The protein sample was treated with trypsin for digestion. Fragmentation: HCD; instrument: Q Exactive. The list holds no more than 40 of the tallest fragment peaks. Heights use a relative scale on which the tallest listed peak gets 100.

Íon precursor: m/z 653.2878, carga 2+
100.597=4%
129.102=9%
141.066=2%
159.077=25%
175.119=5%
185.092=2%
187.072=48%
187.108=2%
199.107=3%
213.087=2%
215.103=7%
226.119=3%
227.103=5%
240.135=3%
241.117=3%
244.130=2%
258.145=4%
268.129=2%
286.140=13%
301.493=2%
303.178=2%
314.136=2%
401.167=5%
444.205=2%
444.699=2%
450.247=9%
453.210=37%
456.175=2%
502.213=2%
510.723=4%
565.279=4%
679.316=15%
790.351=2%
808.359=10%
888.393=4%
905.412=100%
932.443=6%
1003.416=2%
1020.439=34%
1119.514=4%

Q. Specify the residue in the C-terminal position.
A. Arginine, i.e. R.

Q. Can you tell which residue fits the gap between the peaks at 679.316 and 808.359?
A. Measured gap 129.043 versus residue mass 129.043: a match to glutamate (E).

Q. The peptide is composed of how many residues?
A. It contains 11 residues.

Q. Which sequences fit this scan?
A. DAVDPENDFQR
Match confidence: very strong, 99%

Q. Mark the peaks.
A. 175.119 y1; 303.178 y2; 450.247 y3; 565.279 y4; 679.316 y5; 808.359 y6; 905.412 y7; 453.210 y7(2+); 1020.439 y8; 510.723 y8(2+); 1119.514 y9; 187.072 b2; 286.140 b3; 401.167 b4; 790.351 y6-18; 888.393 y7-17; 444.205 y7-18(2+); 444.699 y7-17(2+); 502.213 y8-17(2+); 268.129 b3-18; 159.077 a2; 258.145 a3; 185.092 internal-DP-28; 187.108 internal-VD-28; 199.107 internal-PE-28; 213.087 internal-DP; 215.103 internal-VD; 227.103 internal-PE; 456.175 internal-DPEN

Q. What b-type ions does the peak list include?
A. b2, b3 and b4.

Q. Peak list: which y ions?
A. y1, y2, y3, y4, y5, y6, y7, y8 and y9.

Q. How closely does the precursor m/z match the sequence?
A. Calculation gives m/z 653.2889, hence an error of -1.7 ppm.

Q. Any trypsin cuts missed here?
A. No.